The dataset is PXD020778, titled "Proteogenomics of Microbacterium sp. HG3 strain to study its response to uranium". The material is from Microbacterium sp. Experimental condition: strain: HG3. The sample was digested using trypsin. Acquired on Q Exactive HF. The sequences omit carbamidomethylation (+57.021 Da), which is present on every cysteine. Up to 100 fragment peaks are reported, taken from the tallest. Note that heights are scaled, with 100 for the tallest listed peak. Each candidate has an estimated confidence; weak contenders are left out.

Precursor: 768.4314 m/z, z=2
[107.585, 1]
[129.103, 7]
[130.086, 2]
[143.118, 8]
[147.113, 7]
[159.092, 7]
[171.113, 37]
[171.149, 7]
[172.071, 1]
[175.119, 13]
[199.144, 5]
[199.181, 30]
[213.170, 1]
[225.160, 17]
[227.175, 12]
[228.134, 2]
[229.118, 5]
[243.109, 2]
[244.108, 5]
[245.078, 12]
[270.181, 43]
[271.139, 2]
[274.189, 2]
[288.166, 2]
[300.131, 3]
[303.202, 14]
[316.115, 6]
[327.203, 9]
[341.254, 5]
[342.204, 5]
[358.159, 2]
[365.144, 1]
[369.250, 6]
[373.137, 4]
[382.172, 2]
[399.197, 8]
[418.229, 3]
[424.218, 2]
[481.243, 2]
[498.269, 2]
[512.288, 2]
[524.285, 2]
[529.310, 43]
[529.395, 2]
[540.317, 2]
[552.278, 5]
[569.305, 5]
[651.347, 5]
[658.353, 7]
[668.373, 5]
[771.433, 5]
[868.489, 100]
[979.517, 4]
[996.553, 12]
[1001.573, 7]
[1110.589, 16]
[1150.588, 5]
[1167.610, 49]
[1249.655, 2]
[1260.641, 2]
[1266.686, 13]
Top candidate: VAVVGNQPLEPSAVR
Match probability: 99%
Other candidates: nothing close
Formula: C67H114N20O21 | Theoretical neutral mass: 1534.8467 Da | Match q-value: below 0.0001 | Precursor neutral mass: 1534.848 Da | Stretches of unproven order: V1-A2, P11-A13
Fragment matches: 868.489 -> y8 | 1167.610 -> y11 | 529.310 -> y5 | 270.181 -> b3 | 171.113 -> b2 | 1110.589 -> y10 | 1266.686 -> y12 | 175.119 -> y1 | 996.553 -> y9 | 327.203 -> int(AVVG) | 143.118 -> a2 | 399.197 -> int(VGNQ) | 658.353 -> y6 | 171.149 -> int(VV-28) | 369.250 -> b4 | 651.347 -> b7-17 | 341.254 -> a4 | 668.373 -> b7 | 1150.588 -> y11-17 | 199.144 -> int(VV) | 771.433 -> y7 | 979.517 -> y9-17 | 300.131 -> int(GNQ) | 243.109 -> int(NQ) | 274.189 -> y2 | 271.139 -> int(VGN) | 1249.655 -> y12-17 | 540.317 -> b6 | 512.288 -> y5-17 | 172.071 -> int(GN)
Further peaks fit a co-eluting peptide: LLDEAGWEEGSDGIREKDGVK/3 at m/z 768.38, with 147.113 -> y1 | 227.175 -> b2 | 303.202 -> y3 | 342.204 -> b3 | 418.229 -> y4 | 1001.573 -> y9